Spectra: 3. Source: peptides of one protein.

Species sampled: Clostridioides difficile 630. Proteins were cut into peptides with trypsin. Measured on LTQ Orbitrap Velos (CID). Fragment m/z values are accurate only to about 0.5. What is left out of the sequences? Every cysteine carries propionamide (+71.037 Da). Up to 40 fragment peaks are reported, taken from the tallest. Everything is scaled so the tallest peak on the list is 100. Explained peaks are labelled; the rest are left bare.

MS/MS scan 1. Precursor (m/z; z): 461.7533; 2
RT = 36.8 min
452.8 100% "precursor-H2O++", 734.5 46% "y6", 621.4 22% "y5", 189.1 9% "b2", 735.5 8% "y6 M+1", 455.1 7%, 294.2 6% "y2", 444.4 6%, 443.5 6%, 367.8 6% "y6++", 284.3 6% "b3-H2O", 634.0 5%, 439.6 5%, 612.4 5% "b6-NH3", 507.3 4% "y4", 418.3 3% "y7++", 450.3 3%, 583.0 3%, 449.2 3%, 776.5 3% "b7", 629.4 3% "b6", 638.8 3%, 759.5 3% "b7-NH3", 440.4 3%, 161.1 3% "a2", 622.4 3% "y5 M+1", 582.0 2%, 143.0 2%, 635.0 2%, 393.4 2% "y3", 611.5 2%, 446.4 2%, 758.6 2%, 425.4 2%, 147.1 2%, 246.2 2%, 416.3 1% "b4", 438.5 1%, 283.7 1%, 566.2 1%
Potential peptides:
1. STINNVFK: 0.99

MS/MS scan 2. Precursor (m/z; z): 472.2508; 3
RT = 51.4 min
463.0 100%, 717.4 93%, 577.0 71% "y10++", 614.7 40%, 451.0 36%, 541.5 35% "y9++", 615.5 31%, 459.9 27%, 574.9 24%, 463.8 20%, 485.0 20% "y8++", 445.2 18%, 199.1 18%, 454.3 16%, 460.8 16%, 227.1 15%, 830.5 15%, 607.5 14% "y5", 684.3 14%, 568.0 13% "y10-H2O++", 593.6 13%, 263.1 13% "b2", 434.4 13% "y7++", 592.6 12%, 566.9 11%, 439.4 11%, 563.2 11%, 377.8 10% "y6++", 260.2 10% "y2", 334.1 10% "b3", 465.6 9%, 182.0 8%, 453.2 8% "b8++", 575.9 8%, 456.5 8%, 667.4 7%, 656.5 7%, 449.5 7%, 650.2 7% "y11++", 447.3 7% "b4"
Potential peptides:
1. DM(+15.99)ALTIM(+15.99)PHLLK: 0.99

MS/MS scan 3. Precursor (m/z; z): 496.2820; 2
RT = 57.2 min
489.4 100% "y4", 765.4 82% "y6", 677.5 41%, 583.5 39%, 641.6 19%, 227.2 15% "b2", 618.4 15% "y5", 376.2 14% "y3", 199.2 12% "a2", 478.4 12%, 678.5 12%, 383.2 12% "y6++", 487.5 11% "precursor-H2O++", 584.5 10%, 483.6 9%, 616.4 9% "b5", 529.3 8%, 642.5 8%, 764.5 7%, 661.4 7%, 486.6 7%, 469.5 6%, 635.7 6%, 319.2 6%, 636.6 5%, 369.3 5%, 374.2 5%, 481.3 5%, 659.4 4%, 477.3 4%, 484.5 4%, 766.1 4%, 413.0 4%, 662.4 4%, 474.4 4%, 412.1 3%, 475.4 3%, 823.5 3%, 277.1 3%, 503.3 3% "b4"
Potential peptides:
1. LLFEISNR: 0.99

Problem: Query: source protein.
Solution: Threonine synthase (thrC, Q185Q9).

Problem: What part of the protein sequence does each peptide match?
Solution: DMALTIMPHLLK (111-122), LLFEISNR (330-337), STINNVFK (380-387).

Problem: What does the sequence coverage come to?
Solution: The coverage comes to 28 of 493 residues, or 6%.